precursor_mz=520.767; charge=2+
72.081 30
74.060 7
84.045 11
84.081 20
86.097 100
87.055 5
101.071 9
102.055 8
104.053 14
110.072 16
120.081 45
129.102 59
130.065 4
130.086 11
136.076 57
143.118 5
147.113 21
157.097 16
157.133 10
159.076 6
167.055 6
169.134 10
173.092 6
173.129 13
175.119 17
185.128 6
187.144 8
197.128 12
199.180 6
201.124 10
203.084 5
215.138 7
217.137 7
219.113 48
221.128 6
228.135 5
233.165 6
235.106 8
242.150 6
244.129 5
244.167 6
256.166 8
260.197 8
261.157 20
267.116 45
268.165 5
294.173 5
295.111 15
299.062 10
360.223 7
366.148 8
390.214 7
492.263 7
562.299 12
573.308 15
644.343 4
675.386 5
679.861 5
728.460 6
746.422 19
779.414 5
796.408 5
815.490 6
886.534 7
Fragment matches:
| m/z | ion |
|---|---|
| 147.113 | y1 |
| 261.157 | y2 |
| 360.223 | y3 |
| 562.299 | y5 |
| 675.386 | y6 |
| 746.422 | y7 |
| 295.111 | b2 |
| 366.148 | b3 |
| 129.102 | y1-H2O |
| 130.086 | y1-NH3 |
| 244.129 | y2-NH3 |
| 267.116 | a2 |
| 157.133 | internal AI-CO |
| 185.128 | internal AI |
| 203.084 | internal MA |
| 256.166 | internal AIA |
| 72.081 | imm. V |
| 84.081 | imm. K-NH3 |
| 86.097 | imm. L/I |
| 87.055 | imm. N |
| 104.053 | imm. M |
| 136.076 | imm. Y |
Likeliest peptide: YMAIAMVNK - 0.99
Elemental formula: C46H77N11O12S2 | Monoisotopic mass: 1039.5195 Da

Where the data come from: The protein sample was treated with trypsin for digestion. Mass spectrometer Q Exactive HF-X, fragmentation HCD.